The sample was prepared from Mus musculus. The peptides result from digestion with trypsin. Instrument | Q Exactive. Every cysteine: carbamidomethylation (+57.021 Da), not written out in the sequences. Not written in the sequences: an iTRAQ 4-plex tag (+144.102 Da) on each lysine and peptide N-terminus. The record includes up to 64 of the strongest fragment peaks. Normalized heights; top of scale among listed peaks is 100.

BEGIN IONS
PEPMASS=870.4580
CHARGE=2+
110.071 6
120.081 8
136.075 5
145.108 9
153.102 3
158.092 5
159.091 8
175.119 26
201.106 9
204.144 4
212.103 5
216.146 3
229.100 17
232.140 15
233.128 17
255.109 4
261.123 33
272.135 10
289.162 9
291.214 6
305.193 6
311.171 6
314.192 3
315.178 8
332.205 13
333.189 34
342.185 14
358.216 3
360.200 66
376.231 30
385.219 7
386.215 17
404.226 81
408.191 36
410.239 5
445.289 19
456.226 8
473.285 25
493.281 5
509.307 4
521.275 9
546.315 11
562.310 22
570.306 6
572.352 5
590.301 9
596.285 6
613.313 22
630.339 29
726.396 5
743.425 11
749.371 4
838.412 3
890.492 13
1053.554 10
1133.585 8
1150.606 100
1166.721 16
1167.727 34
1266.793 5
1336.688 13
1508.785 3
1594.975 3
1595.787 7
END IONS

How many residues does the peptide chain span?
It contains 13 residues.

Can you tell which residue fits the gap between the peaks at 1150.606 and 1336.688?
A difference of 186.082 is observed; it matches tryptophan (W), residue mass 186.079.

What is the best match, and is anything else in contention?
STAWPYFLPMLNR
Est. probability: 99%
Also possible: none in contention

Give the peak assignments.
1150.606  y9+
404.226  b3+
408.191  int. PYF
333.189  b2+
261.123  int. PY
376.231  a3+
630.339  y5+
175.119  y1+
562.310  a4+
613.313  y5-NH3+
229.100  int. PM
233.128  int. PY-CO
386.215  b3-H2O+
232.140  b1+
342.185  int. LPM
890.492  y7+
1336.688  y10+
743.425  y6+
272.135  y2-NH3+
1053.554  y8+
145.108  intact tag
590.301  b4+
521.275  int. PYFL
201.106  int. PM-CO
289.162  y2+
315.178  b2-H2O+
456.226  int. TAWP
120.081  immonium F
159.091  immonium W
1133.585  y9-NH3+
385.219  y3-NH3+
305.193  a2+
136.075  immonium Y
158.092  y1-NH3+
726.396  y6-NH3+
749.371  int. PYFLPM
204.144  a1+
1508.785  y12+

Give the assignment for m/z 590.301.
The signal at m/z 590.301 is annotated b4+: the first 4 residues (STAW), charge 1+.